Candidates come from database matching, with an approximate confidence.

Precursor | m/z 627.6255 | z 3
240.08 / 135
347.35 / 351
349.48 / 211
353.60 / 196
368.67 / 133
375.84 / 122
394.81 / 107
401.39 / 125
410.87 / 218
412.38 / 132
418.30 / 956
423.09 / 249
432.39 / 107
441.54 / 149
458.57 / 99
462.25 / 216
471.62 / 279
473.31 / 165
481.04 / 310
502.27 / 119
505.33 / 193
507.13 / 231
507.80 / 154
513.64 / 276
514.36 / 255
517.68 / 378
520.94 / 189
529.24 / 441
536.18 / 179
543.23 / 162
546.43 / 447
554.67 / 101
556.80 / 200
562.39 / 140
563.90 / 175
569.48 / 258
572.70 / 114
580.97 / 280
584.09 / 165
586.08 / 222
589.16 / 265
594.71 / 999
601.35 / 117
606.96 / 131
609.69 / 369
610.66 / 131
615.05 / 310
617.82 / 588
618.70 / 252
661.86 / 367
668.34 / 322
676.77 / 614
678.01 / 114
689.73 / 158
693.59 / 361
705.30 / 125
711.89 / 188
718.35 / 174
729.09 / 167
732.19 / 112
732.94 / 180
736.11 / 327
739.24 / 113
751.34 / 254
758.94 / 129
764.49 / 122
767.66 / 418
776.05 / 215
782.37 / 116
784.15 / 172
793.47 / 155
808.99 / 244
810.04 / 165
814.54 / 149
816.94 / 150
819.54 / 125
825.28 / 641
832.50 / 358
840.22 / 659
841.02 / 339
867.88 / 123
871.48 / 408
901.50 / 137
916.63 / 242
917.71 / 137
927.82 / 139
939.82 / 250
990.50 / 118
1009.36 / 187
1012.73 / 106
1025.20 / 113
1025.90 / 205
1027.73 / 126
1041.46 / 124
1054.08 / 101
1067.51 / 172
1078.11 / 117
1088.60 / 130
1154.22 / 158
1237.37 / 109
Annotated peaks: 347.35 y3 +TAR, 418.30 y4 +A, 546.43 y5 +Q, 693.59 y6 +F, 776.05 y14++, 517.68 y14+++, 825.28 y15++ +V, 871.48 b8, 1041.46 b10 +AV, 594.71 b11++ +F, 668.34 b12++ +F, 473.31 b4-H2O
Matches:
1) C(+57.02)AVC(+57.02)GHGEAVFFQATAR: firm, 99%
Formula: C80H121N25O24S2
Mass error: +4.7 ppm
Share of listed intensity explained: 23%
Bond coverage: 8 of 16
Stretches of unproven order: C1-A2, C4-E8, A9-V10, T15-R17

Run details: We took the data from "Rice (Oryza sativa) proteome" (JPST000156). Origin (species): Oryza sativa. Shotgun proteogenomics of undifferentiated cultured rice cells to build a proteome database that maps peptides to the rice genome and finds novel gene features. Tryptic digests were analysed unfractionated or after strong cation exchange or isoelectric focusing fractionation. Sample conditions: material: undifferentiated cultured cells; extract: tryptic digest; fraction: IEF fraction 4. Protease for the digest: trypsin. What were the spectra measured on? LTQ Orbitrap. MS2 resolution: low (0.5 m/z tolerance).